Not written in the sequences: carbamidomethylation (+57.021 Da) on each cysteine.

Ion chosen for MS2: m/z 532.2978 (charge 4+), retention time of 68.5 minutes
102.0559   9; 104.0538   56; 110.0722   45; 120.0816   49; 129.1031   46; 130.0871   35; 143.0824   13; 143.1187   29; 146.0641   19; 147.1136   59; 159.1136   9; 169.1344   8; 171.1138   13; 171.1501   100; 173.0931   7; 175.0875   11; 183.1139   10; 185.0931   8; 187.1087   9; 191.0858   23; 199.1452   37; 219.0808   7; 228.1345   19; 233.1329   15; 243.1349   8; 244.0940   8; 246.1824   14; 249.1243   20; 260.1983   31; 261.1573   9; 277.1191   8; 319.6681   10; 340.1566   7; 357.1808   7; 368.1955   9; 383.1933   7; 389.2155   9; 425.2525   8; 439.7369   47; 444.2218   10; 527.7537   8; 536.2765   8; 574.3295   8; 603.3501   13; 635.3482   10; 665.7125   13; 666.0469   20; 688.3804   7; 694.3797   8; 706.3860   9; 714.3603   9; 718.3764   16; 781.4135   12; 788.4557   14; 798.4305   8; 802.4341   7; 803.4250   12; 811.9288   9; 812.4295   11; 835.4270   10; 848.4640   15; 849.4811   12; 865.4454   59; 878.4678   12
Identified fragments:
147.1136	y1 +K
260.1983	y2 +L
425.2525	y7^2
574.3295	y10^2 +LGQ
665.7125	y18^3
219.0808	b2 +MS
129.1031	y1-18
130.0871	y1-17
191.0858	a2
444.2218	int(SEAR)
102.0559	imm. E
104.0538	imm. M
110.0722	imm. H
666.0469	y18^3 M+1
Best hit: MSEARPPPLLGQHTTHILK, 0.90
Theoretical neutral mass: 2125.1466 Da | Error: +7.3 ppm | Intensity explained: 32% | Bonds covered: 6 of 18 | Protein: Succinyl-CoA:glutarate CoA-transferase (SUGCT, Q9HAC7) | Measured neutral mass: 2125.162 Da | Order not fixed by the main ion series: E3-L9, L10-Q12, H13-I17

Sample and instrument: This one is from Homo sapiens. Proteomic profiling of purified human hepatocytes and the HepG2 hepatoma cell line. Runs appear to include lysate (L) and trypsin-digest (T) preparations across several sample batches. Recorded for this sample: method: Q Exactive, LC-MS/MS. The proteins underwent trypsin digestion. These are HCD spectra.